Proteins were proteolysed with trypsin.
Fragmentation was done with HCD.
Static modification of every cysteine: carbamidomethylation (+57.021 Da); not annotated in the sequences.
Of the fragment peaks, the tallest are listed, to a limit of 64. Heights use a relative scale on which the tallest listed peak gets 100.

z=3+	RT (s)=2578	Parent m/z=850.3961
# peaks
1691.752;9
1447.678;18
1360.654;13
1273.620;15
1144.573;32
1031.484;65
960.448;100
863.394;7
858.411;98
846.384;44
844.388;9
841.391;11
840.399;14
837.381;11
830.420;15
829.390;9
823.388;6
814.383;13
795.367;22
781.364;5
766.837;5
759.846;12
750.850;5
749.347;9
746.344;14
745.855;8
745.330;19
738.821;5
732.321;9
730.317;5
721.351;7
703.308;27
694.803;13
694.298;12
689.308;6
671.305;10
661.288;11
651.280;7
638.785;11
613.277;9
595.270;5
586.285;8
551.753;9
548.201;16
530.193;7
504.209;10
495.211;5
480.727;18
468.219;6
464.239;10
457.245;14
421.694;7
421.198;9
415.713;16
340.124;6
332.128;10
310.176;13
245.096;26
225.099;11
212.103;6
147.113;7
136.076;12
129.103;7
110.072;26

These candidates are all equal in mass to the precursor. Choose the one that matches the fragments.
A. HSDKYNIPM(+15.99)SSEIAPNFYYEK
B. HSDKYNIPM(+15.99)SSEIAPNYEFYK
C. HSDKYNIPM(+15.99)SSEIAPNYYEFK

B

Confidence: 99%
Peak identities: immonium H (110.072), y1-H2O (129.103), immonium Y (136.076), y1 (147.113), PN internal (212.103), b2 (225.099), PM(+15.99) internal (245.096), y2 (310.176), PM(+15.99)S internal (332.128), b3 (340.124), b7-NH3 2+ (421.198), y3 (457.245), b4 (468.219), y7 2+ (480.727), PNYE internal (504.209), PM(+15.99)SSE internal (548.201), b9 2+ (551.753), y4 (586.285), b10 2+ (595.270), b5-H2O (613.277), b11 2+ (638.785), PNYEF internal (651.280), PM(+15.99)SSEI internal (661.288), b12-H2O 2+ (694.298), b12-H2O 2+ M+1 (694.803), b12 2+ (703.308), y5-NH3 (732.321), b6 (745.330), y5 (749.347), b13-H2O 2+ (750.850), b13 2+ (759.846), b14 2+ (795.367), y14-CH4SO 2+ (814.383), a7 (830.420), y14-H2O 2+ (837.381), b7-H2O (840.399), b7-NH3 (841.391), precursor-H2O 3+ (844.388), y14 2+ (846.384), b7 (858.411), y6 (863.394), y7 (960.448), y8 (1031.484), y9 (1144.573), y10 (1273.620), y11 (1360.654), y12 (1447.678), y14 (1691.752)